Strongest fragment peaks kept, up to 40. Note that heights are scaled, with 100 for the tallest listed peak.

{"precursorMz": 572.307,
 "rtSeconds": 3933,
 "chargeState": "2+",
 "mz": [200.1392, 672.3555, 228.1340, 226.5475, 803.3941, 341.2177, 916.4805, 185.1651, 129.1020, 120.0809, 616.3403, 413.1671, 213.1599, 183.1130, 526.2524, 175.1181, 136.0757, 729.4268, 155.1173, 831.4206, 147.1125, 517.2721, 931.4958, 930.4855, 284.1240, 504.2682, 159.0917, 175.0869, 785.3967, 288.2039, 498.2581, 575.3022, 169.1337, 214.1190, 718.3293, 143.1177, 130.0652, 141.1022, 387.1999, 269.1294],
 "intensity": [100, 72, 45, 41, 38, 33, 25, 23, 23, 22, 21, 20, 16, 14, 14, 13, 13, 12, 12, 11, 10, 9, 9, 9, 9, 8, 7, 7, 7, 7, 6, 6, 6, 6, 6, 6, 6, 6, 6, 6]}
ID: NLLMPADELK
Est. probability: 99%
PTMs: none | Elemental formula: C50H86N12O16S | Theoretical neutral mass: 1142.6005 Da | Explained intensity: 57% | Bonds covered: 6 of 9 | Protein: Zn-dependent protease (Ferpe_1612, H9UDS8) | Location: 182-191 | Species: Fervidobacterium pennivorans | Observed mass: 1142.599 Da | Residues whose order the peaks leave open: N1-L2, D7-L9
Ions assigned:
* 147.1125 = y1
* 504.2682 = y4
* 575.3022 = y5
* 672.3555 = y6
* 803.3941 = y7
* 916.4805 = y8
* 228.1340 = b2
* 341.2177 = b3
* 129.1020 = y1-H2O
* 200.1392 = a2
* 284.1240 = int PAD
* 413.1671 = int PADE
* 526.2524 = int PADEL

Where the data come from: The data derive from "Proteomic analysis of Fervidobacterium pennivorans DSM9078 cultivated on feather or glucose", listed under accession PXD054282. In terms of species, the sample is from Fervidobacterium pennivorans DSM 9078. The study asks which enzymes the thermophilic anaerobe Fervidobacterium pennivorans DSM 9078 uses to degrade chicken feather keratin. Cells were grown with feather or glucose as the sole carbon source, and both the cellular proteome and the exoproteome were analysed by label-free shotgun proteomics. Recorded for this sample: strain: DSM 9078; genome: CP003260. Digested with trypsin. Spectrometer: Orbitrap Exploris 480.